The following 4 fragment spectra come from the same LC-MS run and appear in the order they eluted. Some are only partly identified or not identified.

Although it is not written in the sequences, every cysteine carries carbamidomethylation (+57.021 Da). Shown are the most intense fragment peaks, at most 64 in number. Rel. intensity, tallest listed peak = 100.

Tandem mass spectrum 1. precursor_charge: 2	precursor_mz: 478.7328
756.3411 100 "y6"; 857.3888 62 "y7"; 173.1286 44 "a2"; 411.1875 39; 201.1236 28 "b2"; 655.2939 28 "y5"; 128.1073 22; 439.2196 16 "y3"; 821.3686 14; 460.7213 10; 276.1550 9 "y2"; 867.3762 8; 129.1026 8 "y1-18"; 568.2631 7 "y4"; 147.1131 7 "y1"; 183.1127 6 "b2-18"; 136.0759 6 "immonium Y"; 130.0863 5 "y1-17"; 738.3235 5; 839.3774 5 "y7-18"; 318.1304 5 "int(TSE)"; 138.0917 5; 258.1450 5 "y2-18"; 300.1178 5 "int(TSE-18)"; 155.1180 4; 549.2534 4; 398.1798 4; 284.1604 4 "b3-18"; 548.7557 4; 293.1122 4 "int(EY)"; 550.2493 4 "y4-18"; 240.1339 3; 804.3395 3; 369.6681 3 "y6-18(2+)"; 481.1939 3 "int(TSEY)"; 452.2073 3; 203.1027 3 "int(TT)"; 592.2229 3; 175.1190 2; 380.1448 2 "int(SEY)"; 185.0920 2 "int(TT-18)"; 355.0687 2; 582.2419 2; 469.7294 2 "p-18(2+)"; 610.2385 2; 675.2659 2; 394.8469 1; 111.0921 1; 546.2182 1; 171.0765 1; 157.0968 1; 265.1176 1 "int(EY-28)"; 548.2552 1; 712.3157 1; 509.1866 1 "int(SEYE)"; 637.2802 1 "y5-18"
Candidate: VTTSEYEK
Posterior probability: 0.99
Other contenders: -
Calculated monoisotopic mass: 955.4498 Da; Species: Homo sapiens; Residues whose order the peaks leave open: none

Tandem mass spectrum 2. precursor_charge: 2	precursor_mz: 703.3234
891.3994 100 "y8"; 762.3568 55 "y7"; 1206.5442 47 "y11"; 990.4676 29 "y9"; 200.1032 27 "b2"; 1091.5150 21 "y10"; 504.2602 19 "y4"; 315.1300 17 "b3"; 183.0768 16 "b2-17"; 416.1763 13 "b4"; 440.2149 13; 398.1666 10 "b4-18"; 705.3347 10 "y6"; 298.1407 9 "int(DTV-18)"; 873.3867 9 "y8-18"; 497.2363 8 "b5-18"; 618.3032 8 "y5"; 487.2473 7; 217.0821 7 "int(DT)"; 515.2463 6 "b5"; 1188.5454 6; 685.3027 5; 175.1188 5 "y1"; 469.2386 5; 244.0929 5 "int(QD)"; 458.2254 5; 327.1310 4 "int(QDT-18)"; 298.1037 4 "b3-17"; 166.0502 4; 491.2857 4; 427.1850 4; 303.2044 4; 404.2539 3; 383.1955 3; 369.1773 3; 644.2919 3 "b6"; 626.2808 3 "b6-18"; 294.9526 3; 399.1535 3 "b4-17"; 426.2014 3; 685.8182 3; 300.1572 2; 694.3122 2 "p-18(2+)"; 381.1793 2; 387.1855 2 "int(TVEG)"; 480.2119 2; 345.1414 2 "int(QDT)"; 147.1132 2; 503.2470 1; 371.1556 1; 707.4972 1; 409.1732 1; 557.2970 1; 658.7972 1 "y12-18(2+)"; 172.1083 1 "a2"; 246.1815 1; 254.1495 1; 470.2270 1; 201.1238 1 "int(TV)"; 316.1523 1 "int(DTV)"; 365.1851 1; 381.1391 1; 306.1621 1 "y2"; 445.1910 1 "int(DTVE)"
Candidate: AQDTVEGSNPTMR
Posterior probability: 0.99
Other contenders: -
Calculated monoisotopic mass: 1404.6303 Da; Species: Homo sapiens; Residues whose order the peaks leave open: A1-Q2, P10-T11

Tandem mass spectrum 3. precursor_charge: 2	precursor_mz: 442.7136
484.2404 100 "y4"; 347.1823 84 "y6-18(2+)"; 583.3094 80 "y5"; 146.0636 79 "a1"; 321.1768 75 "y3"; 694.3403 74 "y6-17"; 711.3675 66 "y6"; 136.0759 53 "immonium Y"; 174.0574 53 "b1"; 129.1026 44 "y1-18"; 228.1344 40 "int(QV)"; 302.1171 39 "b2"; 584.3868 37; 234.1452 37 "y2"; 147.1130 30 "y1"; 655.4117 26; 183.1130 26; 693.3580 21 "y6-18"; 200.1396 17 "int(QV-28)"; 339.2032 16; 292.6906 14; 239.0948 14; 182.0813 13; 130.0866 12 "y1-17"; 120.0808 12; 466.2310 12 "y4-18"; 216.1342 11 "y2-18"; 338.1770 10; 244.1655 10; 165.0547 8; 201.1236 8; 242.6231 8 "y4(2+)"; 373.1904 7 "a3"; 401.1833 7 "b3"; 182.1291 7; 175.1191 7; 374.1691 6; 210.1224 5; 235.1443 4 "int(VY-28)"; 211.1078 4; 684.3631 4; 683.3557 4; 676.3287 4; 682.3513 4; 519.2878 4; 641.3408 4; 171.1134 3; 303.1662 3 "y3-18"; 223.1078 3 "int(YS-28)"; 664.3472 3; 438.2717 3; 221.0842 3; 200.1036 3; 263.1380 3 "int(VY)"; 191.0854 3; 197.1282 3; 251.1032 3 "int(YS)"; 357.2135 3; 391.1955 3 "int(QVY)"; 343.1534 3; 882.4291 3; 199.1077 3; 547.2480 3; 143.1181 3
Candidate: [Acetyl]-MQVYSSK
Posterior probability: 0.99
Other contenders: -
Calculated monoisotopic mass: 883.4110 Da; Species: Homo sapiens; Residues whose order the peaks leave open: none

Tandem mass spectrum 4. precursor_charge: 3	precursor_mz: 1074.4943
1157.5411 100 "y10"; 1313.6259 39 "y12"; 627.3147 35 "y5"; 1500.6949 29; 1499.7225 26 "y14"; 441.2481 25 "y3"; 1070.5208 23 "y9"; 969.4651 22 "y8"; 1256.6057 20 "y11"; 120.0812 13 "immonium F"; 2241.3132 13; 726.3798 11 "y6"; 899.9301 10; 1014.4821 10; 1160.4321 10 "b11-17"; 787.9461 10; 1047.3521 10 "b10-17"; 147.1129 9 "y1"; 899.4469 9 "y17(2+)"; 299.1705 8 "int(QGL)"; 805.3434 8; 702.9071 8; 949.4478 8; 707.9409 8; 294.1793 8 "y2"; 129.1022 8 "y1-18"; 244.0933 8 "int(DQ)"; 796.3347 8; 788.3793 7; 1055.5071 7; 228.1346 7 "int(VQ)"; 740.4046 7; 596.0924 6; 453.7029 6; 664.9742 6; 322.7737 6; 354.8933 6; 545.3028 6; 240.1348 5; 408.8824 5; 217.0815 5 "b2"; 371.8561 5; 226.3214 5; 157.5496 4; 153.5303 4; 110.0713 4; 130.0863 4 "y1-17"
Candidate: SESDNSDNNTIFVQGLGEGVSTDQVGEFFK with an M+1 precursor
Posterior probability: 0.65
Other contenders: SESDNSDN[Deamidated]NTIFVQGLGEGVSTDQVGEFFK, 0.05; SESDN[Deamidated]SDNNTIFVQGLGEGVSTDQVGEFFK, 0.05; SESDNSDNN[Deamidated]TIFVQGLGEGVSTDQVGEFFK, 0.05
Species: Homo sapiens

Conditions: Sample: Homo sapiens. How were the ions fragmented? By HCD.